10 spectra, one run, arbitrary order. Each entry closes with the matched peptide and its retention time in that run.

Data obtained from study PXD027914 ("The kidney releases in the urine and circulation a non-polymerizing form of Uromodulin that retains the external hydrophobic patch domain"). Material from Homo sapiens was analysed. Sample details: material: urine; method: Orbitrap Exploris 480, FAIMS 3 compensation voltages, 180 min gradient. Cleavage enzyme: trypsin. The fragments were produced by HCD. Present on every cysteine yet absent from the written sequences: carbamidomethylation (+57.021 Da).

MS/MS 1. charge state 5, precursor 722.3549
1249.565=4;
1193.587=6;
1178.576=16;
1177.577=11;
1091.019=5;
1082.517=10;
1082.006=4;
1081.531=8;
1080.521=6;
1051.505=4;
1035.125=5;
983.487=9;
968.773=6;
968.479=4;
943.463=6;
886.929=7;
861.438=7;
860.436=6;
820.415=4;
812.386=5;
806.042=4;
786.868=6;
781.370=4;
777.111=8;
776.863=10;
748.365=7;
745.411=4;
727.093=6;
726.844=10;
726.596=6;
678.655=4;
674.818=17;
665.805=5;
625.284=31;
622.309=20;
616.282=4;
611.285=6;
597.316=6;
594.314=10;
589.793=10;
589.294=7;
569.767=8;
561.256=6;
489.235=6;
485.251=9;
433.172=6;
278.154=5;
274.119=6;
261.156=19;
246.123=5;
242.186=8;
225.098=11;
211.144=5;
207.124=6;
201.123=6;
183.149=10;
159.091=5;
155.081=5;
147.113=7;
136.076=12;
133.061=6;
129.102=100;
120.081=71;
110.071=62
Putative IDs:
  HSLFHPEDTGQVFQVSHSFPHPLYDMSLLKN [near certain]
Ions assigned: y1 = 133.06, y2 = 261.16, y8 = 983.49, y10++ = 597.32, y16++ = 943.46, b2 = 225.10, b4 = 485.25, b5 = 622.31, b10++ = 561.26, b11 = 1249.57, b11++ = 625.28, b12++ = 674.82, b14++ = 812.39, b18+++ = 678.66, b19++ = 1091.02, b11-H2O++ = 616.28, b19-H2O++ = 1082.01, a5 = 594.31, int(PL-CO) = 183.15, int(SL) = 201.12, int(PL) = 211.14, int(LK) = 242.19, int(PLYD) = 489.24, imm. H = 110.07, imm. F = 120.08, imm. Y = 136.08
Retention time: 105.2 min

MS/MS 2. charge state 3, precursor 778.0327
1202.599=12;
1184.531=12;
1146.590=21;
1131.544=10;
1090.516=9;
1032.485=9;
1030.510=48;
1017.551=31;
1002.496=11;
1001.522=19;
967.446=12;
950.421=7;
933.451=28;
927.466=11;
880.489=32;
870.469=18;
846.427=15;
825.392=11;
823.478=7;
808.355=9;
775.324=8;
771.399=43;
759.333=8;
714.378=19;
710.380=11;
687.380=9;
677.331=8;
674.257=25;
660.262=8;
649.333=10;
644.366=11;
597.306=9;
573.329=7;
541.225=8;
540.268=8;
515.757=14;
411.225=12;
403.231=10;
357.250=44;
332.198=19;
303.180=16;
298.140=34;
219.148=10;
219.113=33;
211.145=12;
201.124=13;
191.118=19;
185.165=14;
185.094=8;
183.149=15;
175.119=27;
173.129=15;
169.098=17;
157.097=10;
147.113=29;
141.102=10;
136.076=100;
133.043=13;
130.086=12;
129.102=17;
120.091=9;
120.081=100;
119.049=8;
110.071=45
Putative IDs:
  FALLM[+15.9949]TNCYATPSSN[+0.9840]ATDPLK [very likely]
Ions assigned: y1 = 147.11, y3 = 357.25, y5 = 573.33, y6 = 644.37, y8 = 846.43, y9 = 933.45, y10 = 1030.51, y10++ = 515.76, y11 = 1131.54, y12 = 1202.60, b2 = 219.11, b3 = 332.20, b8 = 967.45, y1-H2O = 129.10, y1-NH3 = 130.09, b8-NH3 = 950.42, b10-NH3 = 1184.53, a2 = 191.12, int(PS-CO) = 157.10, int(PL-CO) = 183.15, int(PS) = 185.09, int(PL) = 211.15, imm. F = 120.08, imm. C(cam) = 133.04, imm. Y = 136.08
Retention time: 110.2 min

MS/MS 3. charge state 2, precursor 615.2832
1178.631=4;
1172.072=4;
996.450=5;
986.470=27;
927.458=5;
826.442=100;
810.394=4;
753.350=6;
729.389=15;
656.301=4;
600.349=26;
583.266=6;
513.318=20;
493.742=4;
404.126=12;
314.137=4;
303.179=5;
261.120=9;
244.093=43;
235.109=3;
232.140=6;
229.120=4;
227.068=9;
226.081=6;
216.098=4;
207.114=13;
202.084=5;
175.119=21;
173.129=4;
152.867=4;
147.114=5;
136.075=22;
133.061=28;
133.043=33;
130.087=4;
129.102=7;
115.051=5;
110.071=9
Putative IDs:
  DQCPESPLQR [near certain]
Ions assigned: y1 = 175.12, y2 = 303.18, y4 = 513.32, y5 = 600.35, y6 = 729.39, y7 = 826.44, y8 = 986.47, y8++ = 493.74, b2 = 244.09, b3 = 404.13, b2-H2O = 226.08, b2-NH3 = 227.07, a2 = 216.10, int(PES) = 314.14, imm. C(cam) = 133.04
Retention time: 28.2 min

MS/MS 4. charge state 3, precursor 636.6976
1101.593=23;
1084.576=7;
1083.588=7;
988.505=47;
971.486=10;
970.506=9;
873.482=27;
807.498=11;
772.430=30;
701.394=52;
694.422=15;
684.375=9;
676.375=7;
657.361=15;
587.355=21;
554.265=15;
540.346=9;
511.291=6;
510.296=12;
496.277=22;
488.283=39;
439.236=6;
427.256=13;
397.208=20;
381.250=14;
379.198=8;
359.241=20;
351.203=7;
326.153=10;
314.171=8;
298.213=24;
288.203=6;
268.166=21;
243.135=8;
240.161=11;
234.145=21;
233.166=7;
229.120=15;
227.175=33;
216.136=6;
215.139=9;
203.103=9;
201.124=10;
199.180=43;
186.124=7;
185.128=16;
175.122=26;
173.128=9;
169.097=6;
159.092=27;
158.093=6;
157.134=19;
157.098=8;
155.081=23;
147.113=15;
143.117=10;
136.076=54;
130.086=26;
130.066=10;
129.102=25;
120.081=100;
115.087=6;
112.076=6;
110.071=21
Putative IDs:
  LLALEPGILDTANVEALR [near certain]
Ions assigned: y1 = 175.12, y2 = 288.20, y3 = 359.24, y4 = 488.28, y5 = 587.36, y6 = 701.39, y6++ = 351.20, y7 = 772.43, y8 = 873.48, y9 = 988.51, y10 = 1101.59, b2 = 227.18, b3 = 298.21, b5 = 540.35, b7 = 694.42, b8 = 807.50, y1-NH3 = 158.09, y6-NH3 = 684.38, y9-H2O = 970.51, y9-NH3 = 971.49, y10-H2O = 1083.59, y10-NH3 = 1084.58, y13-NH3++ = 676.38, a2 = 199.18, int(PG) = 155.08, int(LA-CO) = 157.13, int(LA) = 185.13, int(LD-CO) = 201.12, int(LE-CO) = 215.14, int(LD) = 229.12, int(LE) = 243.14, int(PGI) = 268.17, int(ALE) = 314.17, int(PGIL) = 381.25, int(LEPG) = 397.21, int(LALE) = 427.26, int(PGILD) = 496.28
Retention time: 127.2 min

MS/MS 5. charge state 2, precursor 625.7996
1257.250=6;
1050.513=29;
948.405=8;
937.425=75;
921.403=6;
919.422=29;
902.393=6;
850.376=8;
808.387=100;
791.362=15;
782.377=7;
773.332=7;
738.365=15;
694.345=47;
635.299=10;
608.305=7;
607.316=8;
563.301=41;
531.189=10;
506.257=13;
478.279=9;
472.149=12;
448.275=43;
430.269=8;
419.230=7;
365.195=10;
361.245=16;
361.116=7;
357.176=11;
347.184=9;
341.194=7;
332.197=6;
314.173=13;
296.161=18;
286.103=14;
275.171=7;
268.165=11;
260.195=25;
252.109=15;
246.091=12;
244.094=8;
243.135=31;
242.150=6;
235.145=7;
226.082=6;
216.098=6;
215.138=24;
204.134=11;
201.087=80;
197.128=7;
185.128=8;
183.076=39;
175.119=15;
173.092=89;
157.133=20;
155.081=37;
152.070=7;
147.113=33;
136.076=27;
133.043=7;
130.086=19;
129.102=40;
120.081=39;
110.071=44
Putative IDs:
  EALENMN[+0.9840]STLK [near certain]
Ions assigned: y1 = 147.11, y2 = 260.20, y3 = 361.25, y4 = 448.28, y5 = 563.30, y6 = 694.35, y7 = 808.39, y8 = 937.43, y9 = 1050.51, b2 = 201.09, b3 = 314.17, y1-H2O = 129.10, y1-NH3 = 130.09, y4-H2O = 430.27, y7-NH3 = 791.36, y8-H2O = 919.42, b2-H2O = 183.08, b3-H2O = 296.16, a2 = 173.09, int(AL-CO) = 157.13, int(AL) = 185.13, int(TL-H2O) = 197.13, int(TL) = 215.14, int(EN-CO) = 216.10, int(EN-H2O) = 226.08, int(LE) = 243.14, int(EN) = 244.09, int(NM) = 246.09, int(LEN) = 357.18, int(NMN[+0.9840]) = 361.12
Retention time: 44.7 min

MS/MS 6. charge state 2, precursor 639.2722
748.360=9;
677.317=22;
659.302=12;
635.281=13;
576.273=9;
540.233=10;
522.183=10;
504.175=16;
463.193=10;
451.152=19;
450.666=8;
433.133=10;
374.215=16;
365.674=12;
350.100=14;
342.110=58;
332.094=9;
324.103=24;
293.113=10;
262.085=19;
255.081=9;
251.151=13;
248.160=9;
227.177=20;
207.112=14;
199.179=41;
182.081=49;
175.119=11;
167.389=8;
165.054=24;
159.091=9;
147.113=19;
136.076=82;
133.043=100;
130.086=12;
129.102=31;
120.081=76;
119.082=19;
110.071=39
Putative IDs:
  LIM[+15.9949]SDTASTCY [near certain]
Ions assigned: y1 = 182.08, y2 = 342.11, b2 = 227.18, b3 = 374.22, b5 = 576.27, b6 = 677.32, b7 = 748.36, y2-H2O = 324.10, b6-H2O = 659.30, a2 = 199.18, int(M[+15.9949]SD-H2O) = 332.09, int(M[+15.9949]SD) = 350.10, int(M[+15.9949]SDT) = 451.15, imm. C(cam) = 133.04, imm. Y = 136.08
Retention time: 46.4 min

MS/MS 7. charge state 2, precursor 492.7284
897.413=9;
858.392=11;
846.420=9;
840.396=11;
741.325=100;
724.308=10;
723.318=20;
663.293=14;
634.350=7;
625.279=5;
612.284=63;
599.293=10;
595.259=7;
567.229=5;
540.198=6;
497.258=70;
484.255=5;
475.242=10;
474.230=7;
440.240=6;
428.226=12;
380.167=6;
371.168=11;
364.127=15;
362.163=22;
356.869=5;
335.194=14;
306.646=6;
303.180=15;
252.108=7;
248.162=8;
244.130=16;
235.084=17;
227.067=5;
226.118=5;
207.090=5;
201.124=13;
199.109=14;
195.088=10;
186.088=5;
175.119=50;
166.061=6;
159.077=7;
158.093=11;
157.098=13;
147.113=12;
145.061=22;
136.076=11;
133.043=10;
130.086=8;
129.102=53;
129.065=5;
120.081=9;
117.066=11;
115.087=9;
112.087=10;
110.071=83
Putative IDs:
  SGVEDGHQR [near certain]
Ions assigned: y1 = 175.12, y2 = 303.18, y3 = 440.24, y4 = 497.26, y5 = 612.28, y5++ = 306.65, y6 = 741.33, y6++ = 371.17, y7 = 840.40, y8 = 897.41, b2 = 145.06, b3 = 244.13, y1-NH3 = 158.09, y5-NH3 = 595.26, y6-H2O = 723.32, y6-NH3 = 724.31, y6-H2O++ = 362.16, b3-H2O = 226.12, a2 = 117.07, int(GV-CO) = 129.10, int(GV) = 157.10, int(GH) = 195.09, imm. H = 110.07, imm. R-NH3 = 112.09
Retention time: 15.0 min

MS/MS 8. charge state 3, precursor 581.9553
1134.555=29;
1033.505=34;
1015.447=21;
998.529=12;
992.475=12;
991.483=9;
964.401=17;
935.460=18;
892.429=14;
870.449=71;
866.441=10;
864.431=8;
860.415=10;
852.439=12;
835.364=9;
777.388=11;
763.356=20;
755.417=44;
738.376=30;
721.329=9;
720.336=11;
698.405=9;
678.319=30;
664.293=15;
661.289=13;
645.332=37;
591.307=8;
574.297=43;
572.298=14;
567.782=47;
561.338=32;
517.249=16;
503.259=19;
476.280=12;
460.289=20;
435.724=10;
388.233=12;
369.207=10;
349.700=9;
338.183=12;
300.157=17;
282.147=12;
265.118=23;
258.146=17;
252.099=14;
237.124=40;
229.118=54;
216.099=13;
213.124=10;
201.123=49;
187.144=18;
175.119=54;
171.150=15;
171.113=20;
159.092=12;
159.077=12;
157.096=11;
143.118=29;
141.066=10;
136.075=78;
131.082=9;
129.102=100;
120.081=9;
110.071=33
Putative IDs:
  VEAPTTLGDNTAAN[+0.9840]NVR [very likely]
Ions assigned: y1 = 175.12, y3 = 388.23, y4 = 503.26, y5 = 574.30, y6 = 645.33, y8 = 860.42, b2 = 229.12, b3 = 300.16, y10-NH3 = 1015.45, b3-H2O = 282.15, a2 = 201.12
Retention time: 46.8 min

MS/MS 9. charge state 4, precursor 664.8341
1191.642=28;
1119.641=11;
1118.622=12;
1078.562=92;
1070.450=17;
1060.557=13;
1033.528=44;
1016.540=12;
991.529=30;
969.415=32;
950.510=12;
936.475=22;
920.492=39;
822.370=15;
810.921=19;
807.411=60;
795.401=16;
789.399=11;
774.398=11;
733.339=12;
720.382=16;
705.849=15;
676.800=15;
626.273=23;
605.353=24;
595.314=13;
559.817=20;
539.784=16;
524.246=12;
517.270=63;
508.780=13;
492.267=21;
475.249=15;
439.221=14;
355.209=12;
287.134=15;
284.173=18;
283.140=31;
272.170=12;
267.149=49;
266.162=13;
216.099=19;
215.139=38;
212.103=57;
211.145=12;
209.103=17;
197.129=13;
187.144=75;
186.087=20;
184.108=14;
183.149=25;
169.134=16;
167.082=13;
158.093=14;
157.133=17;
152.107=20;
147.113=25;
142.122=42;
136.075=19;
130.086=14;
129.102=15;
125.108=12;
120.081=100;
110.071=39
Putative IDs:
  LTNAVAHVDDM[+15.9949]PNALSALSDLHAHK [very likely]
  LTNAVAHVDDMP[+15.9949]NALSALSDLHAHK [long shot]
The peaks do not settle the modification site.
Ions assigned, assuming the first: y1 = 147.11, y2 = 284.17, y3 = 355.21, y4 = 492.27, y5 = 605.35, y6 = 720.38, y7 = 807.41, y8 = 920.49, y9 = 991.53, y10 = 1078.56, y10++ = 539.78, y11 = 1191.64, y15++ = 810.92, b2 = 215.14, b14++ = 733.34, y1-H2O = 129.10, y1-NH3 = 130.09, y2-H2O = 266.16, y2-NH3 = 267.15, y7-H2O = 789.40, y10-H2O = 1060.56, b2-H2O = 197.13, a2 = 187.14, int(NA-CO) = 158.09, int(PN-CO) = 184.11, int(NA) = 186.09, int(AH) = 209.10, int(PN) = 212.10, int(TN) = 216.10, int(PNA) = 283.14, int(TNA) = 287.13, imm. H = 110.07
Retention time: 65.4 min

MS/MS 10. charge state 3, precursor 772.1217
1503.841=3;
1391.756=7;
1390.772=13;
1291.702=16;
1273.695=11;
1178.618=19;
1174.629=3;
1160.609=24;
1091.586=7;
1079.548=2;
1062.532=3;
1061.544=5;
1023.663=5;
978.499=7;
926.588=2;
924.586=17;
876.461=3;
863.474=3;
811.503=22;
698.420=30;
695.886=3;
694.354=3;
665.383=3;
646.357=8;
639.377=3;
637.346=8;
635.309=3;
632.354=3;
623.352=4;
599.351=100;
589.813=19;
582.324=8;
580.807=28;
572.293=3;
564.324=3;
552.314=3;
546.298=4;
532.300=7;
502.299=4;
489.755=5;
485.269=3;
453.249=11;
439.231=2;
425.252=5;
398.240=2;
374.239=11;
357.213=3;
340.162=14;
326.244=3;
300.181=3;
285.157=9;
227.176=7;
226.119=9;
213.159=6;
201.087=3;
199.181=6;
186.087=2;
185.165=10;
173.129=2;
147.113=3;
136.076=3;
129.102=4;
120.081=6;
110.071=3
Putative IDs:
  VGQLQLSHN[+0.9840]LSLVILVPQNLK [near certain]
Ions assigned: y1 = 147.11, y3 = 374.24, y4 = 502.30, y5 = 599.35, y5++ = 300.18, y6 = 698.42, y7 = 811.50, y8 = 924.59, y9 = 1023.66, b3 = 285.16, b4 = 398.24, b6 = 639.38, b8 = 863.47, b9 = 978.50, b9++ = 489.76, b10 = 1091.59, b10++ = 546.30, b11 = 1178.62, b11++ = 589.81, b12 = 1291.70, b12++ = 646.36, b13 = 1390.77, b13++ = 695.89, b14 = 1503.84, y3-NH3 = 357.21, y4-NH3 = 485.27, y5-NH3 = 582.32, b11-H2O = 1160.61, b11-H2O++ = 580.81, b12-H2O = 1273.70, b12-H2O++ = 637.35, a2 = 129.10, int(LV-CO) = 185.17, int(GQ) = 186.09, int(IL-CO) = 199.18, int(LV) = 213.16, int(PQ) = 226.12, int(IL) = 227.18, int(LVI) = 326.24, int(PQN) = 340.16, int(VPQN) = 439.23, int(PQNL) = 453.25, imm. H = 110.07
Retention time: 126.1 min